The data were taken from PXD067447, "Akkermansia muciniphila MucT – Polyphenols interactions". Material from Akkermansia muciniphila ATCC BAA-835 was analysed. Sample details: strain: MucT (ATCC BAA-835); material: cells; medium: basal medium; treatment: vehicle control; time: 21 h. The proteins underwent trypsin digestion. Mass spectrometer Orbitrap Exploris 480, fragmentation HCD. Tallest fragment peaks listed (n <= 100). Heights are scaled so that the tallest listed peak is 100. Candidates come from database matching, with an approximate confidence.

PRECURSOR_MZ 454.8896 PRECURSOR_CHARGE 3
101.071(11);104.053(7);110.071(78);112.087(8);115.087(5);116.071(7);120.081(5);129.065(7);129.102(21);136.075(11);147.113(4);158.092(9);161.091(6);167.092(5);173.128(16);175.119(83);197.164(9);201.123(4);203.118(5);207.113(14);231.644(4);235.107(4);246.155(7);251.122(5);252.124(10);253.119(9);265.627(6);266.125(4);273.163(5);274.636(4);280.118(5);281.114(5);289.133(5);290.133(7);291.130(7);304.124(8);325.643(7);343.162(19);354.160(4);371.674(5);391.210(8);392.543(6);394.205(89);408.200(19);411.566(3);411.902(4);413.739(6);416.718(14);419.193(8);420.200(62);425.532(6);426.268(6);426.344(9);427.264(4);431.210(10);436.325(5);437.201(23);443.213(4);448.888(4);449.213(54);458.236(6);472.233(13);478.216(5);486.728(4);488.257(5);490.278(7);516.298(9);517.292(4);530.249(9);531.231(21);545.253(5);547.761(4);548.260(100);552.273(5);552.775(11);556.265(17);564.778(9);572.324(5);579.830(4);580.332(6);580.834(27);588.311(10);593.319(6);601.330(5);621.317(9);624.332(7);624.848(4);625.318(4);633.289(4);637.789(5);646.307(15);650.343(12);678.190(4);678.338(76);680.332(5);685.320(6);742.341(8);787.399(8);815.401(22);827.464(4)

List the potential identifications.
- AYRVMGHQC(+71.04)AR (90%)

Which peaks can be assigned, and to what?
{"y1": 175.119, "y2": 246.155, "y3": 420.200, "y4": 548.260, "y4^2+": 274.636, "y5": 685.320, "y5^2+": 343.162, "y6": 742.341, "y6^2+": 371.674, "y7^2+": 437.201, "y8^2+": 486.728, "y9^2+": 564.778, "y10^2+": 646.307, "y10^3+": 431.210, "b2": 235.107, "b3": 391.210, "b4": 490.278, "b5": 621.317, "b6": 678.338, "b7": 815.401, "b7^2+": 408.200, "b8^2+": 472.233, "y1-NH3": 158.092, "y4-H2O": 530.249, "y4-NH3": 531.231, "y4-NH3^2+": 266.125, "y8-NH3^2+": 478.216, "y9-NH3^2+": 556.265, "y10-NH3^2+": 637.789, "a2": 207.113, "a5": 593.319, "a6": 650.343, "a7": 787.399, "precursor-H2O^3+": 448.888, "precursor-NH3^3+": 449.213, "immonium Q": 101.071, "immonium M": 104.053, "immonium H": 110.071, "immonium R-NH3": 112.087, "immonium Y": 136.075}